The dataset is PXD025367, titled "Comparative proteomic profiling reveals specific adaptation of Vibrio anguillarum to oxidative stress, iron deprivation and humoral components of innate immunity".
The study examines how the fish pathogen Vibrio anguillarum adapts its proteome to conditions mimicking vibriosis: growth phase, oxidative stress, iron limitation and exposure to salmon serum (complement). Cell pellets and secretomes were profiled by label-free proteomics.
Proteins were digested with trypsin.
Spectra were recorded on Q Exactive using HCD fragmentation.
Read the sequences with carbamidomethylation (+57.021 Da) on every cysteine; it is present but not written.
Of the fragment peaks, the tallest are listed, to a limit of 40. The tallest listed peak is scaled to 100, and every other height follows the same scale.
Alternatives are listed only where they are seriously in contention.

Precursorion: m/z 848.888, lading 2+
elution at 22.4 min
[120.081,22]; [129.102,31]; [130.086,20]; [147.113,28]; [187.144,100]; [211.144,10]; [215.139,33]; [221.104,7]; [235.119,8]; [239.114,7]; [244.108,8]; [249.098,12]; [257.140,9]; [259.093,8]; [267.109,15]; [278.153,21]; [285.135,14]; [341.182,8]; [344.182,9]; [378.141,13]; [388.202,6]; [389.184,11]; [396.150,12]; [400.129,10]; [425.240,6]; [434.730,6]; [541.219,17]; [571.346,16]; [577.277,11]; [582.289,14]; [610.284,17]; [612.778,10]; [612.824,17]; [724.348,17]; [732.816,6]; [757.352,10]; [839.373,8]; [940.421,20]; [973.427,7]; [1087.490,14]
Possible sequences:
* TIEEHFTN(+0.98)FGNQMK (99%)
Intensity explained: 82%
Cleavages seen: 10 of 13
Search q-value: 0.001
Measured neutral mass: 1695.761 Da
Order not fixed by the main ion series: T1-I2, G10-Q12
What each peak is: 120.081 -> imm(F), 129.102 -> y1-H2O, 130.086 -> y1-NH3, 147.113 -> y1, 187.144 -> a2, 215.139 -> b2, 239.114 -> int(EH-CO), 249.098 -> int(EH-H2O), 257.140 -> int(HF-CO), 259.093 -> int(EE), 267.109 -> int(EH), 278.153 -> y2, 285.135 -> int(HF), 344.182 -> b3, 378.141 -> int(EEH-H2O), 388.202 -> y3-H2O, 389.184 -> y3-NH3, 396.150 -> int(EEH), 577.277 -> y5, 582.289 -> a5, 610.284 -> b5, 612.778 -> y10^2, 724.348 -> y6, 732.816 -> y12-H2O^2, 757.352 -> b6, 839.373 -> y7, 940.421 -> y8, 973.427 -> b8, 1087.490 -> y9